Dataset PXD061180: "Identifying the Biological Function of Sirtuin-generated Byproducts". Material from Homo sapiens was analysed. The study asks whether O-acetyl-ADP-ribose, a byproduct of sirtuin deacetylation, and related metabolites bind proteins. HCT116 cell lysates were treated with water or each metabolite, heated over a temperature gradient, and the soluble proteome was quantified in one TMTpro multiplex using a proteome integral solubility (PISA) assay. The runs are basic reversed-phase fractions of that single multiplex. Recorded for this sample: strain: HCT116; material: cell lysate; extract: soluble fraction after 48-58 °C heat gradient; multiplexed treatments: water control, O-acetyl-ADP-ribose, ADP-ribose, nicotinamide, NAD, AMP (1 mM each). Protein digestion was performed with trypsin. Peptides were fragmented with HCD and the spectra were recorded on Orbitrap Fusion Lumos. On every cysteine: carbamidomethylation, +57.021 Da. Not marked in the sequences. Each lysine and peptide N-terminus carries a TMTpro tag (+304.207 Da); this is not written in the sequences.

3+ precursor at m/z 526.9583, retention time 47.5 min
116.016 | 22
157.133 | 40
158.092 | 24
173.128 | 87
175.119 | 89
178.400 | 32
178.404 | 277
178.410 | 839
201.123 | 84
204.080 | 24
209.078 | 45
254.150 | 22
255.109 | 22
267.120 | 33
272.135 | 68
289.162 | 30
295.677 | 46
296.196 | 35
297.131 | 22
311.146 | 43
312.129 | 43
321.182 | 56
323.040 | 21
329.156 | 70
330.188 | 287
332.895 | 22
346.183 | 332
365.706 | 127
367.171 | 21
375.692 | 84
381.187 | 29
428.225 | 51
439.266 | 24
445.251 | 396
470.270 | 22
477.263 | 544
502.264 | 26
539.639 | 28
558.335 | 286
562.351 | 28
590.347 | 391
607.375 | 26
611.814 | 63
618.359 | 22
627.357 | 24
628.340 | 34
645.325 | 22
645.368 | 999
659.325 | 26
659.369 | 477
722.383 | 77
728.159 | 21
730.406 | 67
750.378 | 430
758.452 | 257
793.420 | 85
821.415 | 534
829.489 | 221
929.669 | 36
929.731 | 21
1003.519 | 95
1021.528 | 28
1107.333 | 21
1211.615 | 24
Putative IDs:
- GDLCAISLVGNR | very strong
Modified residues: only the fixed ones
Mass error: +0.7 ppm
Intensity explained: 63%
Bonds covered: 10 of 11
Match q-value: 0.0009
Protein match: Eukaryotic translation initiation factor 2D (EIF2D, P41214)
Residues: 130-141
Measured neutral mass: 1577.853 Da
Order taken from the database: G1-D2
Ions assigned: y1 +R 175.119 | y2 +N 289.162 | y3 +G 346.183 | y4 +V 445.251 | y5 +L 558.335 | y6 +S 645.368 | y7 +I 758.452 | y8 +A 829.489 | b2 +GD 477.263 | b3 +L 590.347 | b4 +C 750.378 | b5 +A 821.415 | b7 +IS 1021.528 | y1-NH3 158.092 | y2-NH3 272.135 | y3-NH3 329.156 | y4-NH3 428.225 | y6-H2O 627.357 | y6-NH3 628.340 | b7-H2O 1003.519 | a3 562.351 | a4 722.383 | a5 793.420 | IS-CO internal 173.128 | IS internal 201.123